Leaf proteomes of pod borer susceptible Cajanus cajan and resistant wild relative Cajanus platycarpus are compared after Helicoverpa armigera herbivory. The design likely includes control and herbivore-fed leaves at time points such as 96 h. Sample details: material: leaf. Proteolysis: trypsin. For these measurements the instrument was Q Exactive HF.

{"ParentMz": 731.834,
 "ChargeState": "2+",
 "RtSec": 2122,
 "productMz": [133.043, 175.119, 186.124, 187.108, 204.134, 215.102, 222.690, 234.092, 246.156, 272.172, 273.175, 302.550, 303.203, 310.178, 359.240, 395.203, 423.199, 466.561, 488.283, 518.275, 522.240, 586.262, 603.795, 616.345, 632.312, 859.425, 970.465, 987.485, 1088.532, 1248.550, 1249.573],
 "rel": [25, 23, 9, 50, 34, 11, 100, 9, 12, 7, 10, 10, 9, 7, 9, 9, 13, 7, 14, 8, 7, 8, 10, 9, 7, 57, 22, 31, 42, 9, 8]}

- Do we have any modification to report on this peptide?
  Reportable modification: yes; carbamidomethylation on C3.

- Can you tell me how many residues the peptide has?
  Residue count: 12.

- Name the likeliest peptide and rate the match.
  DVC[Carbamidomethyl]TQENQELAR (near certain)

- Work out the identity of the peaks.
  859.425 is y7 | 187.108 is a2 | 1088.532 is y9 | 987.485 is y8 | 133.043 is imm C(cam) | 175.119 is y1 | 970.465 is y8-NH3 | 488.283 is y4 | 246.156 is y2 | 215.102 is b2 | 616.345 is y5 | 359.240 is y3

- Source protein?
  Beta-D-xylosidase 4 (KK1_023548, A0A151T252), residues 381 to 392.

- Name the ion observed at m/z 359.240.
  At m/z 359.240: y3, corresponding to the last 3 residues (LAR), charge 1+.

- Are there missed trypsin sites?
  No.

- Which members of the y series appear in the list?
  y1, y2, y3, y4, y5, y7, y8 and y9.